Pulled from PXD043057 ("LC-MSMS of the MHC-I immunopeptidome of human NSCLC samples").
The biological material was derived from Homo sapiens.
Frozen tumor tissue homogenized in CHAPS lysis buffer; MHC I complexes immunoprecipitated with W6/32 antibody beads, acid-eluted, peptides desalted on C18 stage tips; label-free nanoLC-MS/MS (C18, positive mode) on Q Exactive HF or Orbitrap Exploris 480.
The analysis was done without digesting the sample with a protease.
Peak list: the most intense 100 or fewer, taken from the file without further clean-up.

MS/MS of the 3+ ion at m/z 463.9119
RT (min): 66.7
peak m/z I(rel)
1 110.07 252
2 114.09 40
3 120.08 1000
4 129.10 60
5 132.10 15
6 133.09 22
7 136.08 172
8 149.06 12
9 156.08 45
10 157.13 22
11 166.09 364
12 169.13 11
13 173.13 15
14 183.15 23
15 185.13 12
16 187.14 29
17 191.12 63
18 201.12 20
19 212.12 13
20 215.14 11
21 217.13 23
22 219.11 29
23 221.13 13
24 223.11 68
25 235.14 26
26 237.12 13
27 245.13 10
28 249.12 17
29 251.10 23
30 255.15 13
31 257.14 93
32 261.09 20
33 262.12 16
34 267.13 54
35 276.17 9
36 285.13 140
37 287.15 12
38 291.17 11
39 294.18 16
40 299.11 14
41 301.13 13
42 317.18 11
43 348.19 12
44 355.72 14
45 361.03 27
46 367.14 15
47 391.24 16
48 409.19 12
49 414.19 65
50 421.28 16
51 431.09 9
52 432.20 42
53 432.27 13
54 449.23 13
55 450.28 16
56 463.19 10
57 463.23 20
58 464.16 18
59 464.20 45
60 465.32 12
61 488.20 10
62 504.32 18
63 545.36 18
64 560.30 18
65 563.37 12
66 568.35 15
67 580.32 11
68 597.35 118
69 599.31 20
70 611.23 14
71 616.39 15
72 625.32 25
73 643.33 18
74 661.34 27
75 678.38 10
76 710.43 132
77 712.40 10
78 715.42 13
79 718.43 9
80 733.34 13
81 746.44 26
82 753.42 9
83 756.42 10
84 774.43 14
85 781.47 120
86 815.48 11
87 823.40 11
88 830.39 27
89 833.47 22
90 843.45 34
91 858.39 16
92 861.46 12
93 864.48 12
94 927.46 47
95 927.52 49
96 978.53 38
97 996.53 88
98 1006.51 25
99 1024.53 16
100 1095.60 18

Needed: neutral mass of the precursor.
Applying (m/z − 1.00728) × 3 yields 1388.714 Da.

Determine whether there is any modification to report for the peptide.
Nope.

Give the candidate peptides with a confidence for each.
  HFFKTLSYVTF	confident, 99%

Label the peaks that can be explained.
imm. F 120.08 | y1 166.09 | imm. H 110.07 | imm. Y 136.08 | b2 285.13 | a2 257.14 | a8 996.53 | int SY-CO 223.11 | b3-H2O 414.19 | y2 267.13 | b3 432.20 | b7-H2O 843.45 | int TL-CO 187.14 | b5 661.34 | a6 746.44 | b8-H2O 1006.51 | int SY 251.10 | a7 833.47 | int LS 201.12 | b4 560.30 | b5-H2O 643.33 | y2-H2O 249.12 | b8 1024.53 | int LS-CO 173.13 | b6 774.43 | y3-H2O 348.19 | b7 861.46 | int TL 215.14 | b6-H2O 756.42 | int FK 276.17

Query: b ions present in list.
b2, b3, b4, b5, b6, b7 and b8.

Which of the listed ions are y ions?
y1 and y2.